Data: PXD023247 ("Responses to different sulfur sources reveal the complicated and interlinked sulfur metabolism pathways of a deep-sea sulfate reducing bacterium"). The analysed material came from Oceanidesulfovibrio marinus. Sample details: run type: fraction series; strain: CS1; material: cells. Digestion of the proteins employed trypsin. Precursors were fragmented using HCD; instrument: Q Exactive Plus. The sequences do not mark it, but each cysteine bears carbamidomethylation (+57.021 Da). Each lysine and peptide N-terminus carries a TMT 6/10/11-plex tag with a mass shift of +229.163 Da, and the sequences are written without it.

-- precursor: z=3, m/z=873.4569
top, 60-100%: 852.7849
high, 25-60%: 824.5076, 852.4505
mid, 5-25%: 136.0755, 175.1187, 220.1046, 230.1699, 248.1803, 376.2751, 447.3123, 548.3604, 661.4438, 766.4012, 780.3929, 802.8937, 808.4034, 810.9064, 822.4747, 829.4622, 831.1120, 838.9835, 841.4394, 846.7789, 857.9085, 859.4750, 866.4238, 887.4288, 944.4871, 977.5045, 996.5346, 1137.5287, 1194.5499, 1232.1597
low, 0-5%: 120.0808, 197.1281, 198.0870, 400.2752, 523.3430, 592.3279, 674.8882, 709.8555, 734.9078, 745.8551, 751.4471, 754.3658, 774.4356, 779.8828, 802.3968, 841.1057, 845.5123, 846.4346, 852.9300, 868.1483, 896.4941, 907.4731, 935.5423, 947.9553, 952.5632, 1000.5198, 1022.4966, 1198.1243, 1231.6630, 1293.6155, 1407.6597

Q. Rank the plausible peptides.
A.
* TNFTDVDNGVNM(+15.99)LQYLTAK (99%)

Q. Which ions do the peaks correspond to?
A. 376.2751 -> y1 +K, 447.3123 -> y2 +A, 548.3604 -> y3 +T, 661.4438 -> y4 +L, 824.5076 -> y5 +Y, 952.5632 -> y6 +Q, 592.3279 -> b3 +TNF, 808.4034 -> b5 +TD, 907.4731 -> b6 +V, 1022.4966 -> b7 +D, 935.5423 -> y6-NH3, 120.0808 -> immonium F, 136.0755 -> immonium Y, 230.1699 -> whole tag

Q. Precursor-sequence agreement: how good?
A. The m/z should be 873.4561 in theory, so the error is +1.0 ppm.

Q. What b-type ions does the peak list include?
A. b3, b5, b6 and b7.

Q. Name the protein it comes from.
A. IMP cyclohydrolase (DQK91_04830, A0A6P1ZNU9), residues 100 to 118.